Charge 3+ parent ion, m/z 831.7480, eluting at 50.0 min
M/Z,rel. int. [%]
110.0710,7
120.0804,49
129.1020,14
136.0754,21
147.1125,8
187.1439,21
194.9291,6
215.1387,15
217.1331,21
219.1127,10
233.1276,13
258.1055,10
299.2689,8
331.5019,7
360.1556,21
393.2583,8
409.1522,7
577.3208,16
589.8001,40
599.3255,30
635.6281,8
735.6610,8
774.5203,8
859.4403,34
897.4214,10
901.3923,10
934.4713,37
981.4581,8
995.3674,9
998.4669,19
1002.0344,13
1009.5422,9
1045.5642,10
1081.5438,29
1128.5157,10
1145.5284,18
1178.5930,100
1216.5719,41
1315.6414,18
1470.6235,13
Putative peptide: TLTSGHWNTFAVPFDIETESLK
Certainty: high
Formula: C114H169N27O36 | Explained intensity: 65% | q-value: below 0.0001 | Observed mass: 2492.222 Da
Fragment matches:
y10: 1178.5930
imm F: 120.0804
b11: 1216.5719
y10(2+): 589.8001
y8: 934.4713
y9: 1081.5438
a2: 187.1439
internal-PFD: 360.1556
b9: 998.4669
b10: 1145.5284
b12: 1315.6414
y5: 577.3208
b2: 215.1387
y1-H2O: 129.1020
internal-FA: 219.1127
b8: 897.4214
b10-NH3: 1128.5157
y1: 147.1125
imm H: 110.0710

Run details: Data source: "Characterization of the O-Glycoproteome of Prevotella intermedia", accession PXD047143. The origin of the sample is Prevotella intermedia ATCC 25611 = DSM 20706. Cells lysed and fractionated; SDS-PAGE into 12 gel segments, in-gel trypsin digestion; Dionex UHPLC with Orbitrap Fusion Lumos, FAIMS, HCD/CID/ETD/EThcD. Sample details: strain: ATCC 25611. The peptides come from proteins digested with trypsin. Acquisition was done on Orbitrap Fusion Lumos.